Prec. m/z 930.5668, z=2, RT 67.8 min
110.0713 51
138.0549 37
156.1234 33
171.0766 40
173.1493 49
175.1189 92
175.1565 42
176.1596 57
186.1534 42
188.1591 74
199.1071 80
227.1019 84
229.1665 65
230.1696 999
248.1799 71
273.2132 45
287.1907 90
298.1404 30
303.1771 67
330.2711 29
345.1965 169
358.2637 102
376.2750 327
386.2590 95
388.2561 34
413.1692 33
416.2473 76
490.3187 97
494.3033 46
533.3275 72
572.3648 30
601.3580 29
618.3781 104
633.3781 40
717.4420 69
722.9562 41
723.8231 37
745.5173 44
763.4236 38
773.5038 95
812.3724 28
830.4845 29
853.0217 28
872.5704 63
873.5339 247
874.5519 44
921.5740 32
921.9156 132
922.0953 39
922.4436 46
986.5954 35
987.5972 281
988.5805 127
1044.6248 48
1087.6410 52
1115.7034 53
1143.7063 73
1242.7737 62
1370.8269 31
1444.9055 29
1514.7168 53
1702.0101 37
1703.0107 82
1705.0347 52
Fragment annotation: {"y1": 376.2750, "y2": 490.3187, "y3": 618.3781, "y4": 717.4420, "y6": 873.5339, "y7": 988.5805, "y8": 1087.6410, "y9": 1444.9055, "y9^2+": 722.9562, "b1": 416.2473, "b2": 773.5038, "b3": 872.5704, "b4": 987.5972, "b5": 1044.6248, "b6": 1143.7063, "b7": 1242.7737, "b8": 1370.8269, "y1-H2O": 358.2637, "y3-NH3": 601.3580, "a1": 388.2561, "a2": 745.5173, "a6": 1115.7034, "parent-H2O^2+": 921.5740, "internal-K(+229.16)VD": 572.3648, "cleaved tag": 230.1696}
Proposed peptide: (+229.16)-WK(+229.16)VDGVVQNK(+229.16) (99%)
Mass error: -2.5 ppm | Cleavages seen: 9 of 9 | Precursor neutral mass: 1859.119 Da

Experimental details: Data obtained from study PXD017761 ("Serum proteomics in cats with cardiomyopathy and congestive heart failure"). In terms of species, the sample is from Felis catus. Sample conditions: material: serum. The proteins underwent trypsin digestion. Tandem mass spectra were obtained on Q Exactive.